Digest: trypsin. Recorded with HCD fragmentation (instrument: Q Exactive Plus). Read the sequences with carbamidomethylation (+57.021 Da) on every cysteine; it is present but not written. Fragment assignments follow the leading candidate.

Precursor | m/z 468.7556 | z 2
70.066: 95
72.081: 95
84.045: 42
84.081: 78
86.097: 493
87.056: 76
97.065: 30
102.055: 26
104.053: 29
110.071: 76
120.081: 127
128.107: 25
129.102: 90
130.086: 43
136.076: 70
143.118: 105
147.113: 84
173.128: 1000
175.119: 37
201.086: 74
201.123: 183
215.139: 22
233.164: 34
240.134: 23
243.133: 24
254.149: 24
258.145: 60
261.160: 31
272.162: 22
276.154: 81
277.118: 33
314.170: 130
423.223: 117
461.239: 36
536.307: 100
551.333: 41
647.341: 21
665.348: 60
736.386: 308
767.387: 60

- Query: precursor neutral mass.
  It comes to 935.497 Da, via (m/z − 1.00728) × 2.

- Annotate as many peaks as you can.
  173.128	a2
86.097	L/I immonium
736.386	y6
201.123	b2
314.170	int(LAE)
120.081	F immonium
423.223	y3
536.307	y4
129.102	y1-H2O
147.113	y1
276.154	y2
84.081	K-NH3 immonium
201.086	int(AE)
258.145	y2-H2O
665.348	y5
130.086	y1-NH3
84.045	E-H2O immonium
461.239	int(AELF)
233.164	int(LF-CO)
277.118	int(FE)
261.160	int(LF)
102.055	E immonium
254.149	b3-H2O
243.133	int(EL)
272.162	b3
215.139	int(EL-CO)
647.341	y5-H2O

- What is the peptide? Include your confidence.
  SLAELFEK
Probability: 99%
Competing matches: none close